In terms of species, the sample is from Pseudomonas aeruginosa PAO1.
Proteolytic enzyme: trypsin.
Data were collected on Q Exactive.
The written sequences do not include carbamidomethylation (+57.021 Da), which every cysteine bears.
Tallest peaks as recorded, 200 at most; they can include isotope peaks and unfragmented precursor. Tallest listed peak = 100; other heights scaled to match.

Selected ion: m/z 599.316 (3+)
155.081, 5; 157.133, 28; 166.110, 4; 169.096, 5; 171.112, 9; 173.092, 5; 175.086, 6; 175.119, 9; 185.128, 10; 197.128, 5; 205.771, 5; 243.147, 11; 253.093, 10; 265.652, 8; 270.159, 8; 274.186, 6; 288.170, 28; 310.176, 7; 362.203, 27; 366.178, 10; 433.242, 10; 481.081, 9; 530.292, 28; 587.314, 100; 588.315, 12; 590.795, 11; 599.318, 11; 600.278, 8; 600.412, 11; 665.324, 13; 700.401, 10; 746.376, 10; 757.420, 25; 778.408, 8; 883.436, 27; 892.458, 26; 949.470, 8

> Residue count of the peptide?
18 residues long.

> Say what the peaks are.
y4 362.203
y5 433.242
y6 530.292
y6++ 265.652
y7 587.314
y8 700.401
y9 757.420
b2 185.128
b6 665.324
b7 778.408
b8 892.458
b15++ 746.376
y4-NH3++ 173.092
a2 157.133
prec+++ 599.318
int. GP 155.081
int. PA 169.096
int. GI 171.112
int. DH 253.093
int. LDH 366.178
y7 isotope 588.315

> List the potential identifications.
1. AILDHDINFGIGPAGTGK, 99%

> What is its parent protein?
PhoH-like protein (PA3981, Q9HX38), residues 126 to 143.

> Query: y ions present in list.
y4, y5, y6, y7, y8 and y9.

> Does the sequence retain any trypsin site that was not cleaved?
No missed sites.

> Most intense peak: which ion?
The signal at m/z 587.314 is annotated y7: the last 7 residues (GPAGTGK), charge 1+.